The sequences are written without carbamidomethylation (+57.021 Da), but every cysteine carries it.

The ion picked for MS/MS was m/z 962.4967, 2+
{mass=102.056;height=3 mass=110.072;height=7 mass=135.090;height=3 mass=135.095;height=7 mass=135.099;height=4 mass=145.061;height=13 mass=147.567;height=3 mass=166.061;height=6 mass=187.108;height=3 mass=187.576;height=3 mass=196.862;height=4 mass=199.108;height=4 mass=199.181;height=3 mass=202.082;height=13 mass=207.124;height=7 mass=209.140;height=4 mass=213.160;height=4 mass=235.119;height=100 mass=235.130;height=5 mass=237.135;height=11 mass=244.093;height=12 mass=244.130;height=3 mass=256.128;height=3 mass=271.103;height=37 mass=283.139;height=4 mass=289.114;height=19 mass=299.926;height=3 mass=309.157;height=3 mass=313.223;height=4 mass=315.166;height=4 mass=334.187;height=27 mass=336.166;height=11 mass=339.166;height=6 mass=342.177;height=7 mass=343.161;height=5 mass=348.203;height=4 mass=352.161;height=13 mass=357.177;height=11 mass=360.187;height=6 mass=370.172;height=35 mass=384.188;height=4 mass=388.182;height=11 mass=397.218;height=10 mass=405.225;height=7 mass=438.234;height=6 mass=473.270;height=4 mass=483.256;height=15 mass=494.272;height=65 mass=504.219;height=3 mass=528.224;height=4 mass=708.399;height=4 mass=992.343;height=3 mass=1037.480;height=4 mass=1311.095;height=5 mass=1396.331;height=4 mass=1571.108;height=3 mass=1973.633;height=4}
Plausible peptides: {"SGGSVLLNEMEVTLPHVAA": "good, 90%"}
Modifications: none
Theoretical neutral mass: 1922.9772 Da
Precursor mass error: +0.9 ppm
Intensity explained: 51%
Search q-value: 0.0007
Source protein: Mucin-2 (Muc2, Q80Z19)
Protein positions: 460-478
Protein's organism: Mus musculus
Peak identities:
E immonium	102.056
H immonium	110.072
b2	145.061
b3	202.082
internal GSV	244.130
b4-H2O	271.103
b4	289.114
internal PHV	334.187
internal LNE-H2O	339.166
internal LPH	348.203
internal LNE	357.177
a5	360.187
b5-H2O	370.172
b5	388.182
y4	397.218
internal PHVA	405.225
b6-H2O	483.256
y5	494.272
y7	708.399

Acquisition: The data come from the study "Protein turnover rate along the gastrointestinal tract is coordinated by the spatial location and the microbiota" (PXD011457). The sample material stems from Mus musculus. Sample details: treatment: germ-free. Cleavage enzyme: trypsin. Tandem mass spectra were obtained by HCD.